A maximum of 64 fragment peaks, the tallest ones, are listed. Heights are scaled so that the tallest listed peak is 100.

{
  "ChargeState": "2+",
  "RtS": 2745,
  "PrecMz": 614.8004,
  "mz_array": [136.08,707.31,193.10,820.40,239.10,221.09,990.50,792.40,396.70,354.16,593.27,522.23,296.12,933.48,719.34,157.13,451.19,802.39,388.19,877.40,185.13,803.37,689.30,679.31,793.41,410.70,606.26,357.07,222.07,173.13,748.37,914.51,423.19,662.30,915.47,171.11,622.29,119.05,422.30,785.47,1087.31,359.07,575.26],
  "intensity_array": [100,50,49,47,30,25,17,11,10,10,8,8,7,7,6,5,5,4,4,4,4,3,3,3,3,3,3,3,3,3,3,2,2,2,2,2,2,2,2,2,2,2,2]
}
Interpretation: TPDHAANIIGYG [99%]
Modified residues: none
Elemental formula: C54H81N15O18
Monoisotopic mass: 1227.5884 Da
Error: -1.8 ppm
Intensity explained: 76%
Protein match: Serine-repeat antigen protein 6 (SERA6, Q9TY96)
Residues: 807-818
Cleavage: one end was not made by the enzyme
Order not shown by the fragments: T1-D3, Y11-G12
What each peak is:
m/z 136.08: imm Y
m/z 171.11: a_2
m/z 221.09: y_2-H2O
m/z 239.10: y_2
m/z 296.12: y_3
m/z 354.16: b_7 2+
m/z 410.70: b_8 2+
m/z 451.19: b_4
m/z 522.23: b_5
m/z 575.26: b_6-H2O
m/z 593.27: b_6
m/z 606.26: internal PDHAAN
m/z 679.31: a_7
m/z 689.30: b_7-H2O
m/z 707.31: b_7
m/z 792.40: a_8
m/z 802.39: b_8-H2O
m/z 803.37: b_8-NH3
m/z 820.40: b_8
m/z 915.47: y_9
m/z 933.48: b_9
m/z 990.50: b_10

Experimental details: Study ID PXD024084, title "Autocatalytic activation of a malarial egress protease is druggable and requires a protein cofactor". Sample from Plasmodium falciparum 3D7. Recorded for this sample: material: schizonts (in human erythrocytes); extract: anti-HA immunoprecipitate, SDS-PAGE gel band; fraction: gel band H. The peptides result from digestion with trypsin. Precursors were fragmented using HCD; instrument: Orbitrap Fusion Lumos.